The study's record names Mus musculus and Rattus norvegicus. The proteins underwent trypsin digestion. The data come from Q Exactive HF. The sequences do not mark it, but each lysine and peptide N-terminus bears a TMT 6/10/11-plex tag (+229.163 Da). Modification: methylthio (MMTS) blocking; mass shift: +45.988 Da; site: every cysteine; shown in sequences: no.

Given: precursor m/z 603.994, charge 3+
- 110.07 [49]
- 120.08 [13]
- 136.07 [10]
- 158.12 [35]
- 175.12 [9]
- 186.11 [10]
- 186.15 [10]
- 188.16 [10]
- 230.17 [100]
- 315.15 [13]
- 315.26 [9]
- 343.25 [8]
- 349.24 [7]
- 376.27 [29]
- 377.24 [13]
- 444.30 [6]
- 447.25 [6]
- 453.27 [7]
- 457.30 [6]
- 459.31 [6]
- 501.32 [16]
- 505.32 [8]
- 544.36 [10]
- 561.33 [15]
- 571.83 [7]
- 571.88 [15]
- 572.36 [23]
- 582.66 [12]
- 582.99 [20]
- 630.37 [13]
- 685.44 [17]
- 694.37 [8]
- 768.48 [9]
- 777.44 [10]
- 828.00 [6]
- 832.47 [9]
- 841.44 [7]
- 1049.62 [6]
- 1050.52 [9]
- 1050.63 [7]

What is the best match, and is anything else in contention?
- LTGAIM[Oxidation]HFGNM[Oxidation]K [95%]

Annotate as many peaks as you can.
- immonium H, 110.07
- immonium F, 120.08
- whole tag, 230.17
- a1, 315.26
- b1, 343.25
- y1, 376.27
- b2, 444.30
- y2-CH4SO, 459.31
- b3, 501.32
- a4, 544.36
- b4, 572.36
- precursor-CH4SO+++, 582.66
- precursor-CH4SO+++ isotope, 582.99
- y4-CH4SO, 630.37
- b5, 685.44
- y4, 694.37
- b6-CH4SO, 768.48
- y5-CH4SO, 777.44
- b6, 832.47
- y5, 841.44

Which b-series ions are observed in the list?
b1, b2, b3, b4, b5 and b6.

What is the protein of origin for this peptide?
Myosin-7 (Myh7, Q91Z83, Mus musculus), residues 352 to 363; number of other genes with the same peptide: 1.

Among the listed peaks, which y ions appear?
y1, y4 and y5.